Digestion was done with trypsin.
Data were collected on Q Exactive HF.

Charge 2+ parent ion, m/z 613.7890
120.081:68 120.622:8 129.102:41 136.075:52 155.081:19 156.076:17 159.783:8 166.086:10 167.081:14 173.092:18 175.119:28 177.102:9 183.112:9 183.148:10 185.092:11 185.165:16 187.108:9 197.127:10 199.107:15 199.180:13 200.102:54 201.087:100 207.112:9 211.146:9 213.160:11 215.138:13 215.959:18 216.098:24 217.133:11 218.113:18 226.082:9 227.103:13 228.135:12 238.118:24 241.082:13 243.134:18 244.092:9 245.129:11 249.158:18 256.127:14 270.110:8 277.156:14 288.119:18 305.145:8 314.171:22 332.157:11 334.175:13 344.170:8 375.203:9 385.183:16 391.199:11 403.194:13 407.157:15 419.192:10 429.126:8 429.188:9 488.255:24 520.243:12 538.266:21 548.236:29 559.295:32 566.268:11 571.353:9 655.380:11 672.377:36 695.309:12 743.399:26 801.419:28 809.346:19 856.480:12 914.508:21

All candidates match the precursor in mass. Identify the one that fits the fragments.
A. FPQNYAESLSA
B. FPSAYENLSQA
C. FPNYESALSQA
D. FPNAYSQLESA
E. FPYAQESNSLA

Selected: B, FPSAYENLSQA.

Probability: 0.99
Fragment annotation: 120.081 [imm(F)]; 136.075 [imm(Y)]; 200.102 [y(2)-H2O]; 201.087 [y(2)-NH3]; 217.133 [a(2)]; 218.113 [y(2)]; 238.118 [int PSA-H2O]; 245.129 [b(2)]; 256.127 [int PSA]; 288.119 [y(3)-NH3]; 305.145 [y(3)]; 332.157 [b(3)]; 375.203 [a(4)]; 385.183 [b(4)-H2O]; 403.194 [b(4)]; 407.157 [int YEN]; 419.192 [int PSAY]; 520.243 [int YENL]; 538.266 [a(5)]; 548.236 [int PSAYE]; 566.268 [b(5)]; 695.309 [b(6)]; 809.346 [b(7)]